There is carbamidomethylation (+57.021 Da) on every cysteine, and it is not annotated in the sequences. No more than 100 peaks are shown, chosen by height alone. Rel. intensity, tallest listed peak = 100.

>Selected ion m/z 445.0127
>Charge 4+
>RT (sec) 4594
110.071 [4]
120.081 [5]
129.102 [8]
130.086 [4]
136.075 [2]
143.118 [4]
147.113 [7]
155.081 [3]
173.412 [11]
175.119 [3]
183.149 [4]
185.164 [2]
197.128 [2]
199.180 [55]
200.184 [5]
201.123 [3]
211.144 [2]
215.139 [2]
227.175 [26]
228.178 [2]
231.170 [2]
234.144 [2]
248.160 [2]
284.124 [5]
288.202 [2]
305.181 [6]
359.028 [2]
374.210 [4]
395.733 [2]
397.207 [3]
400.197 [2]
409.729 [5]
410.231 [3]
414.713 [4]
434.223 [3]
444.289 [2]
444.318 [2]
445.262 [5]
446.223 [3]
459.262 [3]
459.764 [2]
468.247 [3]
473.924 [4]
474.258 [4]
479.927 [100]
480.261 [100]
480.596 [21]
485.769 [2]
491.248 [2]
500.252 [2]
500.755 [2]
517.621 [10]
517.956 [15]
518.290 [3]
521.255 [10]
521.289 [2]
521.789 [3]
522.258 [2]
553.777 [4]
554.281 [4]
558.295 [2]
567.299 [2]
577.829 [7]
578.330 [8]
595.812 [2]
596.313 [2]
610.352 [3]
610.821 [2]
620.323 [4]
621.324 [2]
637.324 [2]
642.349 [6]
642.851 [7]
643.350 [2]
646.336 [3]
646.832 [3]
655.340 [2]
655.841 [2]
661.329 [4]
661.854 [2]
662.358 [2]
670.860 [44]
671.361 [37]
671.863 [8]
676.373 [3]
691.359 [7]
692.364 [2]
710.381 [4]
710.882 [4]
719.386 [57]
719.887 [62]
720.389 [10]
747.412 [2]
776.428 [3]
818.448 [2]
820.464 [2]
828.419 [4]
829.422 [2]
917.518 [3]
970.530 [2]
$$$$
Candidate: LLLPGELAK[Methyl]HAVSEGTK
Chance of being right: 0.90
Close rivals: none found
Chemical formula: C80H137N21O24; Calculated monoisotopic mass: 1776.0145 Da; Bond coverage: 15 of 16; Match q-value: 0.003; Neutral mass: 1776.022 Da; Residues the ladder does not order: none
Assigned peaks:
| m/z | ion |
|---|---|
| 110.07 | immonium H |
| 129.10 | y1-H2O |
| 130.09 | y1-NH3 |
| 147.11 | y1 |
| 155.08 | internal PG |
| 183.15 | internal LP-CO |
| 199.18 | a2 |
| 200.18 | a2 isotope |
| 211.14 | internal LP |
| 227.18 | b2 |
| 228.18 | b2 isotope |
| 248.16 | y2 |
| 284.12 | internal PGE |
| 305.18 | y3 |
| 397.21 | internal LPGE |
| 414.71 | y8++ |
| 434.22 | y4 |
| 468.25 | internal PGELA |
| 479.93 | y14+++ |
| 480.26 | y14+++ isotope |
| 480.60 | y14+++ 2nd isotope |
| 485.77 | y9++ |
| 517.62 | y15+++ |
| 517.96 | y15+++ isotope |
| 518.29 | y15+++ 2nd isotope |
| 521.26 | y5 |
| 521.29 | y10++ |
| 522.26 | y5 isotope |
| 577.83 | y11++ |
| 578.33 | y11++ isotope |
| 610.35 | internal PGELAK[Methyl] |
| 620.32 | y6 |
| 621.32 | y6 isotope |
| 642.35 | y12++ |
| 642.85 | y12++ isotope |
| 643.35 | y12++ 2nd isotope |
| 661.85 | y13-H2O++ |
| 662.36 | y13-H2O++ isotope |
| 670.86 | y13++ |
| 671.36 | y13++ isotope |
| 671.86 | y13++ 2nd isotope |
| 691.36 | y7 |
| 692.36 | y7 isotope |
| 710.38 | y14-H2O++ |
| 710.88 | y14-H2O++ isotope |
| 719.39 | y14++ |
| 719.89 | y14++ isotope |
| 720.39 | y14++ 2nd isotope |
| 828.42 | y8 |
| 829.42 | y8 isotope |
| 970.53 | y9 |

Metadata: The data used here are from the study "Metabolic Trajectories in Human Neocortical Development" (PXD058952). Species sampled: Homo sapiens. Enzyme: trypsin. Fragmentation by HCD; spectra measured on Orbitrap Fusion.